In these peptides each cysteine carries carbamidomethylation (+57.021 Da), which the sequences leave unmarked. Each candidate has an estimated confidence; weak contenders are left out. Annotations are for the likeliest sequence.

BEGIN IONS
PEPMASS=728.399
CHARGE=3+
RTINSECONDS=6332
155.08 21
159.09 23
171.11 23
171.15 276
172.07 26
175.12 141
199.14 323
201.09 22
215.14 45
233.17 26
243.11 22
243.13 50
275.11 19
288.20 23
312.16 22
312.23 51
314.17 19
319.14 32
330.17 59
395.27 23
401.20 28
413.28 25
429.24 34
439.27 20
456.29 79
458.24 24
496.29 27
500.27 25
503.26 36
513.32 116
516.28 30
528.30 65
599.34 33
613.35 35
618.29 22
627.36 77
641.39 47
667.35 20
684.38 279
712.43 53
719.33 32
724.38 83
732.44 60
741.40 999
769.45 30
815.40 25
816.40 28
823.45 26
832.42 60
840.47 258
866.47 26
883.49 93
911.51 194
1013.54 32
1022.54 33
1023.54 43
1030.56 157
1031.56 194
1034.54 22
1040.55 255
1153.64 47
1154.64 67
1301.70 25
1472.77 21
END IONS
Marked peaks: y1 +R = 175.12, y2 +L = 288.20, y4 +PA = 456.29, y5 +G = 513.32, y6 +N = 627.36, y7 +G = 684.38, y8 +G = 741.40, y9 +V = 840.47, y10 +A = 911.51, y11 +E = 1040.55, y12 +I = 1153.64, b2 +VV = 199.14, b3 +I = 312.23, b4 +T = 413.28, b5 +D = 528.30, b6 +L = 641.39, b7 +A = 712.43, b8 +G = 769.45, b9 +N = 883.49, b10 +F = 1030.56, y4-NH3 = 439.27, y5-NH3 = 496.29, y7-NH3 = 667.35, y8-NH3 = 724.38, y9-NH3 = 823.45, y11-H2O = 1022.54, b4-H2O = 395.27, b9-NH3 = 866.47, a2 = 171.15, internal-GP = 155.08, internal-AV = 171.11, internal-GN = 172.07, internal-EA = 201.09, internal-IT = 215.14, internal-AGN = 243.11, internal-IE = 243.13, internal-ITD-H2O = 312.16, internal-IEA = 314.17, internal-GNF = 319.14, internal-ITD = 330.17, internal-TDLA = 401.20, internal-VITD = 429.24, b10 13C = 1031.56, y12 13C = 1154.64
Top candidate: VVITDLAGNFIEAVGGNGPALR
ID confidence: 99%
Formula: C97H159N27O30
Calculated monoisotopic mass: 2182.1746 Da
Matched intensity: 88%
Protein's organism: Chlamydomonas reinhardtii
Observed mass: 2182.175 Da

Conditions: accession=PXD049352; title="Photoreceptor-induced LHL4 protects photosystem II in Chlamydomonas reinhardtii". The sample comes from Chlamydomonas reinhardtii. Mildly lysed cells crosslinked with DMTMM, thylakoids purified and separated by BN-PAGE; LHL4 bands excised, re-crosslinked, in-gel digested; 180 min LC gradient, Orbitrap Exploris 480, stepped HCD, charge 3-8. Cleaved with trypsin. The spectra were recorded on Orbitrap Exploris 480.